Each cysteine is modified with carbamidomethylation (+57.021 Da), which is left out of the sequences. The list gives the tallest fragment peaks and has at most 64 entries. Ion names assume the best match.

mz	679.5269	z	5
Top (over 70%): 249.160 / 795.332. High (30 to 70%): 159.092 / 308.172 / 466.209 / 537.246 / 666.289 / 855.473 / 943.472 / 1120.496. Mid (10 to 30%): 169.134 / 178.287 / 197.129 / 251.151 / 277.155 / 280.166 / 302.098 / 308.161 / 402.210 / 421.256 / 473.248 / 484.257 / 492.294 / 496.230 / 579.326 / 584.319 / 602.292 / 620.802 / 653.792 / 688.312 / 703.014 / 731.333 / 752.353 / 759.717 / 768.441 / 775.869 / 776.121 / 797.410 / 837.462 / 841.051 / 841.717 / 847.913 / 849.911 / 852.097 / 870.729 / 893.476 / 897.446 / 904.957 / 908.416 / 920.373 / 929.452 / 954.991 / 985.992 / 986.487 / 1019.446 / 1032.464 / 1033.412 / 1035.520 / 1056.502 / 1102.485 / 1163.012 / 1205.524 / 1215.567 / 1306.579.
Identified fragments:
imm(W): 159.092
int. PV-CO: 169.134
int. PV: 197.129
a(2): 249.160
int. IH: 251.151
b(2): 277.155
int. GIH: 308.172
y(4)-CH4SO: 402.210
int. LGIH: 421.256
y(4): 466.209
y(5)-CH4SO: 473.248
y(9)-H2O 2+: 496.230
y(5): 537.246
b(5): 584.319
y(6)-CH4SO: 602.292
y(11)-H2O 2+: 653.792
y(6): 666.289
y(7)-CH4SO: 731.333
b(7): 768.441
y(7): 795.332
b(8)-H2O: 837.462
b(8): 855.473
y(8): 908.416
b(18) 2+: 985.992
b(18) 2+ isotope: 986.487
b(19) 2+: 1035.520
y(10)-H2O: 1120.496
y(20)-H2O 2+: 1163.012
y(11)-H2O: 1306.579
What it could be:
* YLGIHIASPVFDGAREEDVWETLEEAGM[Oxidation]SR, 90%
Mods: oxidation on M28
Elemental formula: C149H225N39O50S
Bonds covered: 11 of 29
Neutral mass: 3392.598 Da
Stretches of unproven order: Y1-L2, G3-H5, I6-A7, P9-D18, W20-T22, G27-R30

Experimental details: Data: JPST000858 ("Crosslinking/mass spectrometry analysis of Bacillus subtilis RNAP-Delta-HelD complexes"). The sample: organism: Bacillus subtilis; material: purified RNA polymerase complex; genotype: RNAP from helD and rpoE (delta) deletion strain; treatment: none (RNAP alone); extract: unfractionated digest (10%). For digestion, trypsin was used. Instrument: Orbitrap Fusion Lumos.